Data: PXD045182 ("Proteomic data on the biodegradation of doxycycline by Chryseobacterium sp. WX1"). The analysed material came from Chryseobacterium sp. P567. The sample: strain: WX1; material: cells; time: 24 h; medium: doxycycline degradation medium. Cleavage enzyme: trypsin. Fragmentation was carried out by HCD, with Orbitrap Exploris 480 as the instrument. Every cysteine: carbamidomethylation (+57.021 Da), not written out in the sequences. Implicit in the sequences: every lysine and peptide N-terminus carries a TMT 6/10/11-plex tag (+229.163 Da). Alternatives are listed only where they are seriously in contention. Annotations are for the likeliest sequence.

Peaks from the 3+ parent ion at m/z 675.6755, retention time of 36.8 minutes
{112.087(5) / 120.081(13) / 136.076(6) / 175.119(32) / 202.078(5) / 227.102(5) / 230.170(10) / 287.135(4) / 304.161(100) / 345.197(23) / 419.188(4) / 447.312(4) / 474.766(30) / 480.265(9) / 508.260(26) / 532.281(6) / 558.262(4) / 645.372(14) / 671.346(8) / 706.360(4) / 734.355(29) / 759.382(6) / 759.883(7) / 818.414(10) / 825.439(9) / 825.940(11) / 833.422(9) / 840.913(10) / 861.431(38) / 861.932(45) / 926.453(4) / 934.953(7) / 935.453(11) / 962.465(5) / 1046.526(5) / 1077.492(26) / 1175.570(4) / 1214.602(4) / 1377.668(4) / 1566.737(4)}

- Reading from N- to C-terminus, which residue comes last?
  It is arginine (R).

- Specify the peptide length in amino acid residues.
  Its length is 14 residues.

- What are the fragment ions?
  m/z 304.161: y2
m/z 861.932: b12++ isotope
m/z 861.431: b12++
m/z 175.119: y1
m/z 474.766: y7++
m/z 734.355: b4
m/z 1077.492: b7
m/z 508.260: b2
m/z 345.197: b1
m/z 120.081: imm(F)
m/z 818.414: y6-NH3
m/z 840.913: y13++
m/z 230.170: intact tag
m/z 833.422: b5
m/z 480.265: a2
m/z 671.346: y5-NH3
m/z 759.883: y12++ isotope
m/z 532.281: y8++
m/z 136.076: imm(Y)
m/z 759.382: y12++
m/z 1046.526: y8-NH3
m/z 227.102: internal-PE
m/z 962.465: b6
m/z 112.087: imm(R-NH3)
m/z 419.188: y3
m/z 558.262: y4-NH3
m/z 287.135: y2-NH3
m/z 706.360: a4
m/z 1175.570: y9-NH3

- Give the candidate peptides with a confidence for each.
  DYPEVEDLFIRDER [confident]

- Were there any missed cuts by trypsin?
  It contains 1, located after R11.

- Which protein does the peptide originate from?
  GNAT family N-acetyltransferase (EU348_10545, A0A411DMJ9, Chryseobacterium indologenes), residues 483 to 496.

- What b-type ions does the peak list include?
  b1, b2, b4, b5, b6, b7 and b12.

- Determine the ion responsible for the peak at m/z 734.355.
  The peak at m/z 734.355 comes from b4, that is, the first 4 residues (DYPE), charge 1+.